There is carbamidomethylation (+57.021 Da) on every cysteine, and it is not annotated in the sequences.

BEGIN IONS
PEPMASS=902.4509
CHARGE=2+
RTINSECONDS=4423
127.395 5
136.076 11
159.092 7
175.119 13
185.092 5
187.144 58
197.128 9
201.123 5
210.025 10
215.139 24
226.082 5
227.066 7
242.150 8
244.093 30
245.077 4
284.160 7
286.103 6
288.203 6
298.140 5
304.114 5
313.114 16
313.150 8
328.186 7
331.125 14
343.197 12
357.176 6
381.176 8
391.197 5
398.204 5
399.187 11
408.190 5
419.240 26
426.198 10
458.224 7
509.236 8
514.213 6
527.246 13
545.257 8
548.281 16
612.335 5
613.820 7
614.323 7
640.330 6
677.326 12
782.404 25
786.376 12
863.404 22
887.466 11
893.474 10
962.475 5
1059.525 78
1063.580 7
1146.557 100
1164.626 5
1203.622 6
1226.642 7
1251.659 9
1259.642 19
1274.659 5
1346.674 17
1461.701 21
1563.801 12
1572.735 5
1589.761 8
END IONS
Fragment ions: 159.092 -> W immonium, 175.119 -> y1, 185.092 -> internal SP, 187.144 -> a2, 197.128 -> b2-H2O, 201.123 -> internal SI, 215.139 -> b2, 242.150 -> internal IQ, 244.093 -> internal QD, 284.160 -> internal SPV, 313.114 -> internal QDS-H2O, 331.125 -> internal QDS, 343.197 -> b3, 357.176 -> internal IQD, 419.240 -> y3, 458.224 -> b4, 527.246 -> b5-H2O, 545.257 -> b5, 548.281 -> y4, 640.330 -> b6-H2O, 677.326 -> y5, 786.376 -> y13-H2O 2+, 863.404 -> y6, 962.475 -> y7, 1059.525 -> y8, 1146.557 -> y9, 1259.642 -> y10, 1346.674 -> y11, 1461.701 -> y12, 1572.735 -> y13-NH3, 1589.761 -> y13
Possible peptides:
1. TIQDSISPVWEEPFR, very high
Calculated mass: 1802.8839 Da
Intensity explained: 70%
Cleavages seen: 12 of 14
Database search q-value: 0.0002
Source protein: Uncharacterized protein (PLOB_00028309, A0ABN8NU85)
Position in protein: 500-514
Taxon: Porites lobata
Observed mass: 1802.887 Da

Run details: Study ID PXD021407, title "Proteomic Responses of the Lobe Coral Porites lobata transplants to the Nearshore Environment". The analysed material came from Porites lobata. Experimental condition: material: coral fragment; extract: host S9 post-mitochondrial protein fraction, tryptic digest. Peptides were generated by digestion with trypsin. Fragment spectra were generated by HCD and measured on Q Exactive.